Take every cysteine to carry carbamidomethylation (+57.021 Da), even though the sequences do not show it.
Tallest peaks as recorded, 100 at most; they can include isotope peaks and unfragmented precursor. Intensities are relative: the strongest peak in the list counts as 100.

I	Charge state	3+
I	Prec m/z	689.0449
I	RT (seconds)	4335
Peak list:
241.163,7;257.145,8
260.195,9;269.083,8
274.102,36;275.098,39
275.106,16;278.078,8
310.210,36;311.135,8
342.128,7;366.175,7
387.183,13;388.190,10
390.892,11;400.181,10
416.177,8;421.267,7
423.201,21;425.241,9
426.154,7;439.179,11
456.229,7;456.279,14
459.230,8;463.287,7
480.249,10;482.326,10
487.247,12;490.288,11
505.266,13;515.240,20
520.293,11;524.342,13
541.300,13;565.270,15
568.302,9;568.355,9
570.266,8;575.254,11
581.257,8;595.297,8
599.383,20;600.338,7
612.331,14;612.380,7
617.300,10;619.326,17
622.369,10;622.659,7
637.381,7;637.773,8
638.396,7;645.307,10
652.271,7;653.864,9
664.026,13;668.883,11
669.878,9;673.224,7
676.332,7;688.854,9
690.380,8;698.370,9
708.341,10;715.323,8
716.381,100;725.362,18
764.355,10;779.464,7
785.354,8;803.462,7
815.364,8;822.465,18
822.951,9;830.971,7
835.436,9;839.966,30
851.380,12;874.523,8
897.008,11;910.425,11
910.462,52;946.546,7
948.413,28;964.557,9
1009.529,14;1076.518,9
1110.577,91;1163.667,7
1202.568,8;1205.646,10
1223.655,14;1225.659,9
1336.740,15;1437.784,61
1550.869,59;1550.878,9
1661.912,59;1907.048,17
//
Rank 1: SADIQLTLITVGHPETELK (0.99)
PTMs: none
Calculated monoisotopic mass: 2064.1103 Da
Error: +1.3 ppm
Intensity explained: 46%
Cleavages seen: 14 of 18
Observed mass: 2064.113 Da
Residues the ladder does not order: S1-A2, G12-H13, T16-E17, L18-K19
Fragment assignments:
| m/z | ion |
|---|---|
| 260.195 | y2 |
| 274.102 | b3 |
| 275.106 | b3 M+1 |
| 387.183 | b4 |
| 456.279 | internal IQLT |
| 487.247 | a5 |
| 490.288 | y4 |
| 505.266 | y9 2+ |
| 515.240 | b5 |
| 612.331 | y11 2+ |
| 619.326 | y5 |
| 668.883 | y12 2+ |
| 698.370 | y6-H2O |
| 716.381 | y6 |
| 830.971 | y15-H2O 2+ |
| 835.436 | y7-H2O |
| 839.966 | y15 2+ |
| 910.462 | y8 |
| 1009.529 | y9 |
| 1110.577 | y10 |
| 1205.646 | y11-H2O |
| 1223.655 | y11 |
| 1336.740 | y12 |
| 1437.784 | y13 |
| 1550.878 | y14 |
| 1661.912 | y15-NH3 |
| 1907.048 | y17 |

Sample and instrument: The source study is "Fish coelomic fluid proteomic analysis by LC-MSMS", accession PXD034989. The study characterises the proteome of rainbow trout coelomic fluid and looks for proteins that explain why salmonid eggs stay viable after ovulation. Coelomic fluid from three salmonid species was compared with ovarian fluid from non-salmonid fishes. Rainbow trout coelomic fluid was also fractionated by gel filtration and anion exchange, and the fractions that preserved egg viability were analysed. The digest was prepared with trypsin. Instrument of acquisition: timsTOF Pro.